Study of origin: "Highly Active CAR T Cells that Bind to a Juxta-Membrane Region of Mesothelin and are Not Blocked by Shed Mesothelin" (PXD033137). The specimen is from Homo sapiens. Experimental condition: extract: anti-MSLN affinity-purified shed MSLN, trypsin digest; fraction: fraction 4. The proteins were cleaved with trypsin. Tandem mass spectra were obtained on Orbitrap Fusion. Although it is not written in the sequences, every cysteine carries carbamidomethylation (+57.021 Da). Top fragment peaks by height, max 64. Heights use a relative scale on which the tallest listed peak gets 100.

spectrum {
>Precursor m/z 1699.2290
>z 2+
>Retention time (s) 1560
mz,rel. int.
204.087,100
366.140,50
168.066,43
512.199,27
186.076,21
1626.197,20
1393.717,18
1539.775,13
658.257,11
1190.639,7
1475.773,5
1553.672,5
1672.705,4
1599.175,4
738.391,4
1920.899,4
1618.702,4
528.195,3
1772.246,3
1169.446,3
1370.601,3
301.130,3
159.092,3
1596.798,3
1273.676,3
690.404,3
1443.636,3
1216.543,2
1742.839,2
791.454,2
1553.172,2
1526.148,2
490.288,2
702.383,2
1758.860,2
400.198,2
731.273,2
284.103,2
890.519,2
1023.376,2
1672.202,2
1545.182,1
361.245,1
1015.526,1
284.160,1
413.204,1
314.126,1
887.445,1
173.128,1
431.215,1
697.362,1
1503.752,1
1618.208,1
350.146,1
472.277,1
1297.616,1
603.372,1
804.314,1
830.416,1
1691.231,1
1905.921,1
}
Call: WNVTSLETLK plus an N-glycan near 2206 Da; its composition is open, taking the precursor as the M+1 isotope peak - 90%
Peak assignments:
- oxonium HexNAc, 204.09
- oxonium HexHexNAc, 366.14
- oxonium HexNAc-2H2O, 168.07
- oxonium HexHexNAcFuc, 512.20
- oxonium HexNAc-H2O, 186.08
- Y1, 1393.72
- Y1+Fuc, 1539.78
- Y0, 1190.64
- Y4, 1920.90
- oxonium Hex2HexNAc, 528.20
- b2, 301.13
- imm. W, 159.09
- Y2, 1596.80
- y6, 690.40
- y7, 791.45
- y4, 490.29
- Y3, 1758.86
- b3, 400.20
- b2-NH3, 284.10
- y8, 890.52
- y3, 361.25
- internal TSLE, 431.22
- Y1^2, 697.36
- y4-H2O, 472.28
- y5, 603.37